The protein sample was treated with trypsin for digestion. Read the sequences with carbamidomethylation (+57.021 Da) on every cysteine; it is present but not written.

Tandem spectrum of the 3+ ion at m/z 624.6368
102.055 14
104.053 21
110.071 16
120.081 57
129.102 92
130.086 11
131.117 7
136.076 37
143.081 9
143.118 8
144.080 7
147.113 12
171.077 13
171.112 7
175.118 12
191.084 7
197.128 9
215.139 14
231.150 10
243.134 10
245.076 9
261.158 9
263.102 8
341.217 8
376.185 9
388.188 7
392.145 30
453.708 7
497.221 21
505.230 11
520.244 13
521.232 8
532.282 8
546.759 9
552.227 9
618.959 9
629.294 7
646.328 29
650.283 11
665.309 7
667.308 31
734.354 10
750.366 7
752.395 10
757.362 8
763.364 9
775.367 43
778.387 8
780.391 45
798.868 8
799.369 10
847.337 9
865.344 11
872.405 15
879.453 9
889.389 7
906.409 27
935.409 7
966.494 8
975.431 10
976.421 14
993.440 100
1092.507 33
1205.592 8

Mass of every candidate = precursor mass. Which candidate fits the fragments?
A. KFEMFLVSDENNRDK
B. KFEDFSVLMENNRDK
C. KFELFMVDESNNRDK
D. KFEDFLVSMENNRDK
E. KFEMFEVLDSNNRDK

Select D (KFEDFLVSMENNRDK).

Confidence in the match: 99%
Ion assignments:
102.055: immonium E
104.053: immonium M
120.081: immonium F
129.102: y(1)-H2O
130.086: y(1)-NH3
147.113: y(1)
245.076: internal ED
261.158: internal FL
263.102: internal DF
376.185: internal DFL
388.188: y(6)++
392.145: internal FED
453.708: y(7)++
497.221: y(8)++
505.230: internal EDFL
520.244: b(4)
532.282: y(4)
546.759: y(9)++
618.959: p-NH3+++
629.294: y(5)-NH3
646.328: y(5)
650.283: b(5)-NH3
667.308: b(5)
734.354: y(12)++
752.395: a(6)
757.362: y(6)-H2O
763.364: b(6)-NH3
775.367: y(6)
780.391: b(6)
798.868: y(13)++
799.369: y(13)++ M+1
872.405: y(14)++
879.453: b(7)
889.389: y(7)-NH3
906.409: y(7)
966.494: b(8)
975.431: y(8)-H2O
976.421: y(8)-NH3
993.440: y(8)
1092.507: y(9)
1205.592: y(10)